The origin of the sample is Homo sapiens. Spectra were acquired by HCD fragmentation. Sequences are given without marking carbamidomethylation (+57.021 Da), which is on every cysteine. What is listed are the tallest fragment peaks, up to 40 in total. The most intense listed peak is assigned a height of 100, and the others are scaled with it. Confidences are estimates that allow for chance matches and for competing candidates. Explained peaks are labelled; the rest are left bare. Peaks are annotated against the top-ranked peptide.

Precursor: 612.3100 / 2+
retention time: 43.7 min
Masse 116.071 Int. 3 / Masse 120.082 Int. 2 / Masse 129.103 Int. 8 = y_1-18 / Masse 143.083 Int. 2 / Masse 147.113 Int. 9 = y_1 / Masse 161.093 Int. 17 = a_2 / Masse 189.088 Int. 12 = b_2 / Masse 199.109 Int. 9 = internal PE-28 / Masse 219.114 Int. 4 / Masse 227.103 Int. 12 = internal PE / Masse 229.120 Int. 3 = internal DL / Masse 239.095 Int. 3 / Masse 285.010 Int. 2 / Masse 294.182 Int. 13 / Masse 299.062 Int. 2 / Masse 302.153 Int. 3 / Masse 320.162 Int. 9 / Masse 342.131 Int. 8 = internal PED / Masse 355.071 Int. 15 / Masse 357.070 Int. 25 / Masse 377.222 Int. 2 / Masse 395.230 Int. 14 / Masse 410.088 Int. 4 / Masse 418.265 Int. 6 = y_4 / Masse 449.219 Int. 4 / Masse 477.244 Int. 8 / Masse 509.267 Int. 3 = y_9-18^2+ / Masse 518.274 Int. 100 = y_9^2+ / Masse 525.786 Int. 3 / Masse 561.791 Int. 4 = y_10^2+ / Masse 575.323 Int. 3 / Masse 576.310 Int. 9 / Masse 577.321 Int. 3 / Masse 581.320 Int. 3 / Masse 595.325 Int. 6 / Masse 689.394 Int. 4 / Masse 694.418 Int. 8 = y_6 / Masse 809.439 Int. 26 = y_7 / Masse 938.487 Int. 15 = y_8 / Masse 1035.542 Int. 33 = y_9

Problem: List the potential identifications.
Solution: TSPEDLYTGIK
Match probability: 0.90

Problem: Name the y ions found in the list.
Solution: y1, y4, y6, y7, y8, y9 and y10.

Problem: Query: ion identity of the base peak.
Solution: m/z 518.274: y_9^2+, the last 9 residues (PEDLYTGIK), charge 2+.

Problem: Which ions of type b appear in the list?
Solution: b2.